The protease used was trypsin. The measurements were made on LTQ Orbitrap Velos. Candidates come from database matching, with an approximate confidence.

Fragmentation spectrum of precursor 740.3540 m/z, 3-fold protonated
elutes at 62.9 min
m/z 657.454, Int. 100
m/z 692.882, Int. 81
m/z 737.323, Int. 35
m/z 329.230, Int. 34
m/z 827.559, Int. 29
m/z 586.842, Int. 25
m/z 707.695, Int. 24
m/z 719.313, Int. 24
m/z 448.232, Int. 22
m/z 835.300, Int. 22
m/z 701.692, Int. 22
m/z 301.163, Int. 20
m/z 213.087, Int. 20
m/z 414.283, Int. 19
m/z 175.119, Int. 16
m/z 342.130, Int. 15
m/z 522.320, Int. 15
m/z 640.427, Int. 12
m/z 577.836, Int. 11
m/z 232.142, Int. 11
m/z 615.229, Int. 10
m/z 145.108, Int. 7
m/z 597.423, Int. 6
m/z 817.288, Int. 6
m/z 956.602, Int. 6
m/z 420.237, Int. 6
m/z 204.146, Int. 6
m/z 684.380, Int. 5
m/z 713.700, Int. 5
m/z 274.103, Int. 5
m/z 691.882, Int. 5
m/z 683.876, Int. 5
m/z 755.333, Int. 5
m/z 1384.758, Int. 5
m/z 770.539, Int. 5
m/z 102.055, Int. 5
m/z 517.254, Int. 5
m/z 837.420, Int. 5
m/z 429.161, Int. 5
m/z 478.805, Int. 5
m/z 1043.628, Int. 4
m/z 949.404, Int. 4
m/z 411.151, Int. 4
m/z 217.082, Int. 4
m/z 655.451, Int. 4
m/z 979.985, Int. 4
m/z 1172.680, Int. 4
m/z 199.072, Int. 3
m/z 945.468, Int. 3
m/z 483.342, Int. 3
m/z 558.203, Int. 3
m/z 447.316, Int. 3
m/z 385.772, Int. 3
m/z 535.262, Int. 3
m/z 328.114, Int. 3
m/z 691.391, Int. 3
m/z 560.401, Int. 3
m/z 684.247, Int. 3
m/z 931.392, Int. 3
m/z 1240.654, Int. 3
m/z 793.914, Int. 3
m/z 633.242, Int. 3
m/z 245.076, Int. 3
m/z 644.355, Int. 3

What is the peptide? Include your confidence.
[iTRAQ4plex]-SS[Phospho]FSSDPDESEGIPLK[iTRAQ4plex]R
How sure: 0.98

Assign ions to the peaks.
y1 175.119 | y2 447.316 | y3 560.401 | y4 657.454 | y4^2+ 329.230 | y5 770.539 | y5^2+ 385.772 | y6 827.559 | y6^2+ 414.283 | y7 956.602 | y7^2+ 478.805 | y8 1043.628 | y8^2+ 522.320 | y9 1172.680 | y9^2+ 586.842 | y10^2+ 644.355 | y11 1384.758 | y11^2+ 692.882 | y13^2+ 793.914 | y14^2+ 837.420 | b1 232.142 | b4 633.242 | b6 835.300 | y4-NH3 640.427 | y9-H2O^2+ 577.836 | y11-H2O^2+ 683.876 | y16-H3PO4^2+ 945.468 | b2-H3PO4 301.163 | b3-H3PO4 448.232 | b4-H3PO4 535.262 | b4-H2O 615.229 | b6-H3PO4 737.323 | b6-H2O 817.288 | b8-H3PO4 949.404 | a1 204.146 | precursor-H3PO4^3+ 707.695 | internal-ES-H2O 199.072 | internal-DP 213.087 | internal-ES 217.082 | internal-DE 245.076 | internal-SEG 274.103 | internal-DPD 328.114 | internal-PDE 342.130 | internal-PDES 429.161 | internal-PLK[iTRAQ4plex] 483.342 | internal-PDESE 558.203 | Imm-E 102.055 | tag ion 145.108 | y11-H2O^2+ isotope 684.380

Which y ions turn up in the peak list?
y1, y2, y3, y4, y5, y6, y7, y8, y9, y10, y11, y13 and y14.

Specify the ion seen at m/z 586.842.
Identity of m/z 586.842: y9^2+ - the last 9 residues (ESEGIPLKR), charge 2+.

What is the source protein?
Isoform Short of Proliferation marker protein Ki-67 (MKI67, P46013-2), residues 127 to 143.

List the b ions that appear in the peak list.
b1, b4 and b6.